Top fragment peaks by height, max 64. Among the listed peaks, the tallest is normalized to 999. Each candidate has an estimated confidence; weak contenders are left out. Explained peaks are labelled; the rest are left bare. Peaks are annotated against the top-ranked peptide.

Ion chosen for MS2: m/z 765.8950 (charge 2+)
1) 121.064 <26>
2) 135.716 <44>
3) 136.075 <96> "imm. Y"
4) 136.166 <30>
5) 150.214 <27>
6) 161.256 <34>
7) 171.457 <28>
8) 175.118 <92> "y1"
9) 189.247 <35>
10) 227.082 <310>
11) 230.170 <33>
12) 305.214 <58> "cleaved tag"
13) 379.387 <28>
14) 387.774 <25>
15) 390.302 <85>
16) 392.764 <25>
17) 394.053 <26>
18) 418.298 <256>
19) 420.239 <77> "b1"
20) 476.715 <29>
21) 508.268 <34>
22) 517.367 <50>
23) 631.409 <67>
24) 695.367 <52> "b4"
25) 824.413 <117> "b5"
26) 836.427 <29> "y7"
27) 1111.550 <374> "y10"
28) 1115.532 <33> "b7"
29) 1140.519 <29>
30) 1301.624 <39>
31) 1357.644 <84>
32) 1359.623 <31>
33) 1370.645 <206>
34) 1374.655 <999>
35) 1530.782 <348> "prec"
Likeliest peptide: (+304.21)-DAGFEYQAIGR
Certainty: firm, 98%
Close rivals: none
Chemical formula: C62[13C]7H104N16[15N]2O21
Precursor mass error: -2.9 ppm
Bond coverage: 5 of 10
Observed mass: 1529.775 Da
Residues whose order the peaks leave open: A2-F4, Y6-Q7, A8-G10

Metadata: The proteins underwent trypsin digestion. The data come from Orbitrap Exploris 480. These are deconvoluted peaks, so an ion of higher charge, the precursor included, can appear at its 1+ m/z.